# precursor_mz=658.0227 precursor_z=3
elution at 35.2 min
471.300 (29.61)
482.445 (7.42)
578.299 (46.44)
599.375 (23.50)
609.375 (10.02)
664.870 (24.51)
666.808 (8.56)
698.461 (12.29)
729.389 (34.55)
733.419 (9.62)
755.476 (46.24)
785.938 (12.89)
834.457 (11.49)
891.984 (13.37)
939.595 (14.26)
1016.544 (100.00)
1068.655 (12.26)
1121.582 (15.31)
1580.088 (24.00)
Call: ATQTIEEMEALGVKPNIK
Probability correct: 0.90
Mods: none
Elemental formula: C85H146N22O29S
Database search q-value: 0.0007
Order not fixed by the main ion series: A1-T4, E7-M8, A10-L11, V13-K14, P15-K18
Annotation: 755.476 = y7, 729.389 = y13++, 471.300 = y4, 664.870 = y12++, 939.595 = y9, 891.984 = y16-NH3++, 785.938 = y14++, 698.461 = y6, 1068.655 = y10

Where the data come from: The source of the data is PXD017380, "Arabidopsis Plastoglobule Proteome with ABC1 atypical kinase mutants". Sample: Arabidopsis thaliana. Recorded for this sample: strain: Col-0; time: 2.5 weeks growth; medium: soil, 16 hour photoperiod. Proteolysis: trypsin. Source instrument: Q Exactive.